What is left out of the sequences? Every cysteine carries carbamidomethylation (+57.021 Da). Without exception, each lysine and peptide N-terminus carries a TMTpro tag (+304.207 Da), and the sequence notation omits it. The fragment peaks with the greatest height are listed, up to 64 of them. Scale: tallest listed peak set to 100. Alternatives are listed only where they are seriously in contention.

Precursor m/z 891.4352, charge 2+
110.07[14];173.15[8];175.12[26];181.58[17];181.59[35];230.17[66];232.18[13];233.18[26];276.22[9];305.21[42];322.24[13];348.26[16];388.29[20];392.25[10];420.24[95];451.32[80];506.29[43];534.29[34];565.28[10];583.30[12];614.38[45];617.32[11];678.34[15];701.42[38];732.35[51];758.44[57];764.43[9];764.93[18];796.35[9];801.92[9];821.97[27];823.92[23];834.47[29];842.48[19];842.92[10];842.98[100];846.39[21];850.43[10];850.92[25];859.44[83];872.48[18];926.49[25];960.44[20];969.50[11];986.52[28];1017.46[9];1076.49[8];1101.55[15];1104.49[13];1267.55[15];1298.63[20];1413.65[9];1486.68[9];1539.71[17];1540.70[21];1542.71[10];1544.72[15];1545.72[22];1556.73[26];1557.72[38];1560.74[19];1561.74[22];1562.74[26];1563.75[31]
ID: DNM[+15.9949]DNNGSYK (high, 99%)
Mods: oxidation on M3
Chemical formula: C61[13C]14H118N16[15N]4O27S
Precursor mass error: +0.6 ppm
Matched intensity: 47%
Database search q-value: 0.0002
Protein: Nucleosome assembly protein (PF3D7_0919000, Q8I2W3)
Location: 111-120
Measured neutral mass: 1780.856 Da
Marked peaks: 451.32 y1; 614.38 y2; 701.42 y3; 758.44 y4; 872.48 y5; 986.52 y6; 1101.55 y7; 420.24 b1; 534.29 b2; 796.35 b4; 969.50 y6-NH3; 1298.63 y9-CH4SO; 617.32 b3-CH4SO; 732.35 b4-CH4SO; 846.39 b5-CH4SO; 960.44 b6-CH4SO; 1017.46 b7-CH4SO; 1104.49 b8-CH4SO; 1267.55 b9-CH4SO; 392.25 a1; 506.29 a2; 859.44 prec-CH4SO++; 305.21 tag ion

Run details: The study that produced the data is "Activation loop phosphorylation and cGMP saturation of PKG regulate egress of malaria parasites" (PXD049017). The sample comes from Plasmodium falciparum 3D7. Proteins were cut into peptides with trypsin. Which instrument and fragmentation? Orbitrap Eclipse and HCD.